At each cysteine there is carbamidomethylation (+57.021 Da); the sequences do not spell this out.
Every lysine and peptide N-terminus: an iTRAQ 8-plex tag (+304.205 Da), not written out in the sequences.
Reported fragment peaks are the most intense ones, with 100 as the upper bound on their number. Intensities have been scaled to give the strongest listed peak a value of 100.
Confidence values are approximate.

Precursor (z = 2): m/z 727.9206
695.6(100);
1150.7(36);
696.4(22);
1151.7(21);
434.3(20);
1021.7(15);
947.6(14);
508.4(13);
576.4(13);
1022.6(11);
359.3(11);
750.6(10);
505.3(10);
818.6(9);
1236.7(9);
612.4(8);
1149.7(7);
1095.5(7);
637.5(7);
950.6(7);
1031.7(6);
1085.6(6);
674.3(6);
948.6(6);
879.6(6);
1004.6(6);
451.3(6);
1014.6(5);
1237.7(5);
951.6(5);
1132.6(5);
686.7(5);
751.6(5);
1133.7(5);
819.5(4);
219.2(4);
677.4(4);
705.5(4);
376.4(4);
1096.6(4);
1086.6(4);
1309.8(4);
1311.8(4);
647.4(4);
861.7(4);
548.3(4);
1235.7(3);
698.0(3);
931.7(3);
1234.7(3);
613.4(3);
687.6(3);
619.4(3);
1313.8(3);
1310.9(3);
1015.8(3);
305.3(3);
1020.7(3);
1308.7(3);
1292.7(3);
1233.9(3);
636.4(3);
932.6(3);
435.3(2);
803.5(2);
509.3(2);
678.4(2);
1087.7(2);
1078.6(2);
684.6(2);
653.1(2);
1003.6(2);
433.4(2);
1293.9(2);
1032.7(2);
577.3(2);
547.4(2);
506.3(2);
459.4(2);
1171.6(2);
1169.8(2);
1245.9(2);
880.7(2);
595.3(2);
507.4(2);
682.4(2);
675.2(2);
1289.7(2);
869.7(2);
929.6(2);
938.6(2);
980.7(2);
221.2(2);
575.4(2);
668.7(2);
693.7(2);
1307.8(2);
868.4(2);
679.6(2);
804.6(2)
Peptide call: EAAELEGK - 99%
PTMs: only the fixed ones | Elemental formula: C49[13C]14H107N15[15N]2O21 | Backbone bonds with an ion: 7 of 7 | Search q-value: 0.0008 | Protein match: Apoptotic chromatin condensation inducer 1 (Acin1, A0A8I5Y5F2) | Location: 136-143 | Residues the ladder does not order: none
Fragment assignments:
433.4: y1-H2O
434.3: b1
435.3: b1 M+1
451.3: y1
505.3: b2
506.3: b2 M+1
508.4: y2
509.3: y2 M+1
548.3: a3
576.4: b3
577.3: b3 M+1
637.5: y3
677.4: a4
705.5: b4
750.6: y4
751.6: y4 M+1
818.6: b5
819.5: b5 M+1
861.7: y5-H2O
879.6: y5
880.7: y5 M+1
947.6: b6
948.6: b6 M+1
950.6: y6
951.6: y6 M+1
1003.6: y7-H2O
1021.7: y7
1022.6: y7 M+1

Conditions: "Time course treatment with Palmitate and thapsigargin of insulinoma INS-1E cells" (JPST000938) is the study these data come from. The origin of the sample is Rattus rattus. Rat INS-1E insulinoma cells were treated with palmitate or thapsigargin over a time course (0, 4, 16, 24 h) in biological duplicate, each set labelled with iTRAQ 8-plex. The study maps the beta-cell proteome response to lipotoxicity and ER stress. Conditions of this sample: material: INS-1E insulinoma cells; strain: INS-1E. Enzyme used for proteolysis: trypsin. Precursors were fragmented using CID; instrument: LTQ Orbitrap Velos. The fragment scans are low resolution (about ±0.5 m/z).